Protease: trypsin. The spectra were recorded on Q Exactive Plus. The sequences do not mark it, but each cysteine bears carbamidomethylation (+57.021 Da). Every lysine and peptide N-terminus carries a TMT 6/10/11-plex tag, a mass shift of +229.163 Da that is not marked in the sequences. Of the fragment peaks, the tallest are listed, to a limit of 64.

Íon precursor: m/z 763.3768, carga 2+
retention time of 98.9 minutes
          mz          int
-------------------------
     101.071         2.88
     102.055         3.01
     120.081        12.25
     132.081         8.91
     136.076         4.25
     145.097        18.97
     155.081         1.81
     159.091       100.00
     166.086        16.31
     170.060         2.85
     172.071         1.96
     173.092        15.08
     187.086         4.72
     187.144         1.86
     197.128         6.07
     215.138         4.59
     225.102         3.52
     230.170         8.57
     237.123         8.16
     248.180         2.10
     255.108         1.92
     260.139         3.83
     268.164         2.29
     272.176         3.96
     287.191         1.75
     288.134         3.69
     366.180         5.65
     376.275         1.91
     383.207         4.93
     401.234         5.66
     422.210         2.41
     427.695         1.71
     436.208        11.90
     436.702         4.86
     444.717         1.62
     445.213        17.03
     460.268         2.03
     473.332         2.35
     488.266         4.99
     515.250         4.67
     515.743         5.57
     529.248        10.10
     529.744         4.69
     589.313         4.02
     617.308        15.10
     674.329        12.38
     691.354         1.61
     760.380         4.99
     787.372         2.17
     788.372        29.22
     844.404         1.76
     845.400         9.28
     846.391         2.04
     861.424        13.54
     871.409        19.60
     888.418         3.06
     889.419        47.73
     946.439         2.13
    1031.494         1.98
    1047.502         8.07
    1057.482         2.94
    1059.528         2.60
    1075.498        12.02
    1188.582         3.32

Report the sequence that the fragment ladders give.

Converting the precursor at m/z 763.3768 (2+) to neutral mass gives 1524.739 Da.

b ions, from the N-terminus, starting at a proton (1.007):
b1 287.191: +286.184 = G with the terminal +229.16
b2 401.234: +114.043 = N
b3 488.266: +87.032 = S
b4 617.308: +129.042 = E
b5 674.329: +57.021 = G
b6 788.372: +114.043 = N
b7 889.419: +101.047 = T
b8 1075.498: +186.079 = W
b9 1188.582: +113.084 = L/I
Step from the final b ion to the whole peptide (MH+ - H2O): 319.15 = a gap that could be R + Y

What the steps support is GNSEGNTWL(319.15 Da); they leave the rest open. Any L could be I.

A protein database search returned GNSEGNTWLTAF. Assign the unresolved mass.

TAF accounts for the 319.15 gap (calc. 319.153).
Total: 1524.741 Da calculated, 1524.739 Da from the precursor.

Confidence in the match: secure
Peaks accounted for: 102.055 is immonium E, 120.081 is immonium F, 145.097 is int(TA-CO), 155.081 is int(TA-H2O), 159.091 is immonium W, 166.086 is y1, 172.071 is int(GN), 173.092 is int(TA), 187.144 is int(LT-CO), 197.128 is int(LT-H2O), 215.138 is int(LT), 230.170 is intact tag, 237.123 is y2, 260.139 is int(TW-CO), 287.191 is b1, 288.134 is int(TW), 401.234 is b2, 460.268 is a3, 488.266 is b3, 589.313 is a4, 617.308 is b4, 674.329 is b5, 760.380 is a6, 788.372 is b6, 861.424 is a7, 871.409 is b7-H2O, 889.419 is b7, 1047.502 is a8, 1057.482 is b8-H2O, 1075.498 is b8, 1188.582 is b9